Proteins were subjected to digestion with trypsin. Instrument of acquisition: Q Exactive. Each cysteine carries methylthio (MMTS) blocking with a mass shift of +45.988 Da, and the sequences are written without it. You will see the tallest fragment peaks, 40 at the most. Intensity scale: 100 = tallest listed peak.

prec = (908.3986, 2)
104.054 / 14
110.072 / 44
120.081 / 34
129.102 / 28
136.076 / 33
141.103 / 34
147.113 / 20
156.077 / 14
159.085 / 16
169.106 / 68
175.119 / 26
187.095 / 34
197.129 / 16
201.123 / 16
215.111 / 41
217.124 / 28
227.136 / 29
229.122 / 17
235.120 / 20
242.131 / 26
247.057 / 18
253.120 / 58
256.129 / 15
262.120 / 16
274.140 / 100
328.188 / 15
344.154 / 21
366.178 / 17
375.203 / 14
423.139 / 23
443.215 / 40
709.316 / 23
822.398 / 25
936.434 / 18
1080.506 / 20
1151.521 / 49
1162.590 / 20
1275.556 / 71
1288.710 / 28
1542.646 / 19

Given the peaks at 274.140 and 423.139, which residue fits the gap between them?
The peaks are 148.999 apart, matching cysteine (C) with methylthio (MMTS) blocking with residue mass 148.997.

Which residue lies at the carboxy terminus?
Serine [S].

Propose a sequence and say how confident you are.
HDIIDDINSGAIECPAS
ID confidence: high

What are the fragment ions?
| m/z | ion |
|---|---|
| 110.072 | H immonium |
| 256.129 | y3-18 |
| 274.140 | y3 |
| 366.178 | b3 |
| 423.139 | y4 |
| 709.316 | b6 |
| 822.398 | b7 |
| 936.434 | b8 |
| 1080.506 | b10 |
| 1151.521 | b11 |
| 1542.646 | b14 |

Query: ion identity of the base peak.
m/z 274.140 represents y3, namely the last 3 residues (PAS), charge 1+.